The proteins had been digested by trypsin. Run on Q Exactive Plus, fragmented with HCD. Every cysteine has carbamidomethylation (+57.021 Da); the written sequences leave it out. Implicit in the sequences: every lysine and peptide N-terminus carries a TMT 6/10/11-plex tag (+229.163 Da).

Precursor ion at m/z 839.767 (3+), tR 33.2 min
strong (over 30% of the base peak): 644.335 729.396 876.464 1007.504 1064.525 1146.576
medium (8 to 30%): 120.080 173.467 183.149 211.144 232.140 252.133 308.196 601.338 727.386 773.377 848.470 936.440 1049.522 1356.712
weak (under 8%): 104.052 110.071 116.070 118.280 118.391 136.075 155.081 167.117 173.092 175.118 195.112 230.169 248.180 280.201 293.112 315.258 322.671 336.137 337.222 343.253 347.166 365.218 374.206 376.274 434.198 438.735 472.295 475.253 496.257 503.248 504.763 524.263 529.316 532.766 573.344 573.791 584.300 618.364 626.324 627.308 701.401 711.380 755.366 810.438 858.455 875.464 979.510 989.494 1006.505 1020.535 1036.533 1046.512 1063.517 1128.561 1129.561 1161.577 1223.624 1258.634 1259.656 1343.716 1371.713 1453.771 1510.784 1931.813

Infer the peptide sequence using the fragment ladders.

For precursor m/z 839.767 and charge 3+: neutral mass 2516.279 Da.

Series: y; read from: C-terminus; start: water plus a proton (19.018):
y1 175.118: +156.100 = R
y2 232.140: +57.022 = G
y3 347.166: +115.026 = D
y4 434.198: +87.032 = S
y6 644.335: +210.137 = tentatively L/I + P, order unknown
y7 773.377: +129.042 = E
y8 936.440: +163.063 = Y
y9 1049.522: +113.082 = L/I
y10 1146.576: +97.054 = P
y11 1259.656: +113.080 = L/I
y12 1356.712: +97.056 = P
y13 1453.771: +97.059 = P
y14 1510.784: +57.013 = G
From: last y ion; to: whole peptide (MH+); difference: 1006.50 = a gap (residues unknown)

Start at 1.007 (a proton) and follow the b series from the N-terminus:
b1 343.253: +342.246 = L/I with the terminal +229.16
b2 472.295: +129.042 = E
b3 601.338: +129.043 = E
b4 729.396: +128.058 = Q
b5 876.464: +147.068 = F
b6 1007.504: +131.040 = M
b7 1064.525: +57.021 = G
b8 1161.577: +97.052 = P
b9 1258.634: +97.057 = P
b10 1371.713: +113.079 = L/I

These singly charged ions give only part of the sequence: LEEQFMGPPLPLYE<210.137>SDGR. Read L as L or I.

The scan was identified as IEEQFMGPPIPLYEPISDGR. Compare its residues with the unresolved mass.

210.137 Da is PI, whose residues add up to 210.137.
Its calculated mass is 2516.282 Da, and the precursor gives 2516.279.

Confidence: 99%
Ion assignments:
ion	m/z
y1	175.118
y2	232.140
y3	347.166
y4	434.198
y6	644.335
y6(2+)	322.671
y7	773.377
y8	936.440
y9	1049.522
y10	1146.576
y10(2+)	573.791
y11	1259.656
y12	1356.712
y13	1453.771
y13(2+)	727.386
y14	1510.784
b1	343.253
b2	472.295
b3	601.338
b4	729.396
b5	876.464
b6	1007.504
b7	1064.525
b8	1161.577
b9	1258.634
b10	1371.713
y6-H2O	626.324
y6-NH3	627.308
y7-H2O	755.366
y10-H2O	1128.561
b4-H2O	711.380
b5-H2O	858.455
b6-H2O	989.494
b7-H2O	1046.512
a1	315.258
a3	573.344
a4	701.401
a5	848.470
a6	979.510
a7	1036.533
a10	1343.716
int GP	155.081
int PP-CO	167.117
int PI-CO	183.149
int PP	195.112
int PI	211.144
int GPP	252.133
int YE	293.112
int PPI	308.196
int FMG	336.137
int GPPI	365.218
int PLY	374.206
int PLYE	503.248
imm. M	104.052
imm. F	120.080
imm. Y	136.075
intact tag	230.169